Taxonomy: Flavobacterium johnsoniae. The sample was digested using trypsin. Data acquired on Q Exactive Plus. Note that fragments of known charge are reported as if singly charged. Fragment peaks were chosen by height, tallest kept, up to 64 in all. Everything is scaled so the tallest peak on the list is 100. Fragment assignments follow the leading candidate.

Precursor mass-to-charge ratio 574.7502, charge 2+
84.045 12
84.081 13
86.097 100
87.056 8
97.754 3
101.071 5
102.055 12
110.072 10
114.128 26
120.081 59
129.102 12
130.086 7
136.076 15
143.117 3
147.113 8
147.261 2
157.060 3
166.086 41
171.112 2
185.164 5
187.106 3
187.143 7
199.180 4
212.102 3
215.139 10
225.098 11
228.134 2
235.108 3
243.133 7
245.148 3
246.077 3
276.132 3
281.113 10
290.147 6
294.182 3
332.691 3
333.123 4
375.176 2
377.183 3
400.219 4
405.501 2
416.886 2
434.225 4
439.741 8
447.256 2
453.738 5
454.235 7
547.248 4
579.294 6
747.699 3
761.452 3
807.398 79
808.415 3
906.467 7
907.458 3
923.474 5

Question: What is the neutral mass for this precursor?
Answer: Evaluating 2 × (m/z − 1.00728) gives 1147.486 Da.

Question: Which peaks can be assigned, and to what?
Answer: 166.086 (y1 +F); 281.113 (y2 +D); 215.139 (b2 +LT); 400.219 (b4 +NA); 187.143 (a2); 235.108 (internal-FS); 333.123 (internal-NAM[Oxidation]); 86.097 (Imm-L/I); 87.056 (Imm-N); 120.081 (Imm-F)

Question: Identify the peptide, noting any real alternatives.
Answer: LTNAM[Oxidation]FSSDF
Confidence: 99%
Other contenders: none in contention

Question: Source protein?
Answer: Uncharacterized protein (Fjoh_4371, A5FBP5), residues 161 to 170.